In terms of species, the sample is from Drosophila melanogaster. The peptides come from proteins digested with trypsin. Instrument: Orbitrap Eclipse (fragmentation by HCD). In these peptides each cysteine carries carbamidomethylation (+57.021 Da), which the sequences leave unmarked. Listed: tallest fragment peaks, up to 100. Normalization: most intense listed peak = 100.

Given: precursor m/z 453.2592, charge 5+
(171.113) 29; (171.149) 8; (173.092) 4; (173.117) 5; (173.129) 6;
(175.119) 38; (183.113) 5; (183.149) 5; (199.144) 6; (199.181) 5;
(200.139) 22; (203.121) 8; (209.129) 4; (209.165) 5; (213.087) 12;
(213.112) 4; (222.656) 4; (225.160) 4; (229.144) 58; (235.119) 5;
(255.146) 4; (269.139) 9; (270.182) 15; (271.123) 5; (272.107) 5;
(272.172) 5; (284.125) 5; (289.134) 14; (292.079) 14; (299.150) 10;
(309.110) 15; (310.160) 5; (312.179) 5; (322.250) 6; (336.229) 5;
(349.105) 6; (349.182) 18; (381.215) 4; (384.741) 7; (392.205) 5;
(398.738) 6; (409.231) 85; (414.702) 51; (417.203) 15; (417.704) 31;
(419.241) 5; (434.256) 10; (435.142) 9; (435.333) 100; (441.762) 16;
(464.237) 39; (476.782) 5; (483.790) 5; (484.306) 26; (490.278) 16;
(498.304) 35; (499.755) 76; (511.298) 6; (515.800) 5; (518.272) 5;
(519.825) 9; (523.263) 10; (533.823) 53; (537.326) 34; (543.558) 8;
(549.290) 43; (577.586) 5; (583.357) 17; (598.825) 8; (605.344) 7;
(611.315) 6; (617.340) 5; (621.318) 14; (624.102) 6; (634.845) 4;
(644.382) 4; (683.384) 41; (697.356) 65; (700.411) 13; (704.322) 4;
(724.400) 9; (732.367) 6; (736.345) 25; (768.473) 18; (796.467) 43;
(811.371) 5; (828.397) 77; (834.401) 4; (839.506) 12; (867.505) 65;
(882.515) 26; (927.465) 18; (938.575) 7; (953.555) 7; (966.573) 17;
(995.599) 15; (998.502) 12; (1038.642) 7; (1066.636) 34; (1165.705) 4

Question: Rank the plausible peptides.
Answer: AKPIRTASGIAVVAVMCKPHR
Confidence in the match: 0.99

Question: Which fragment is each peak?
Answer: 171.113 [internal GI]; 171.149 [internal VV-CO]; 173.092 [internal TA]; 175.119 [y1+]; 183.113 [b2-NH3+]; 199.144 [internal VV]; 200.139 [b2+]; 235.119 [internal PH]; 270.182 [internal AVV]; 289.134 [internal CK]; 292.079 [internal MC]; 312.179 [y2+]; 349.182 [y5++]; 392.205 [y3-NH3+]; 409.231 [y3+]; 414.702 [y6++]; 441.762 [b9++]; 464.237 [y7++]; 498.304 [b10++]; 499.755 [y8++]; 533.823 [b11++]; 537.326 [y4+]; 549.290 [y9++]; 583.357 [b12++]; 598.825 [y10++]; 697.356 [y5+]; 811.371 [y6-NH3+]; 828.397 [y6+]; 882.515 [b9+]; 927.465 [y7+]; 995.599 [b10+]; 998.502 [y8+]; 1038.642 [a11+]; 1066.636 [b11+]; 1165.705 [b12+]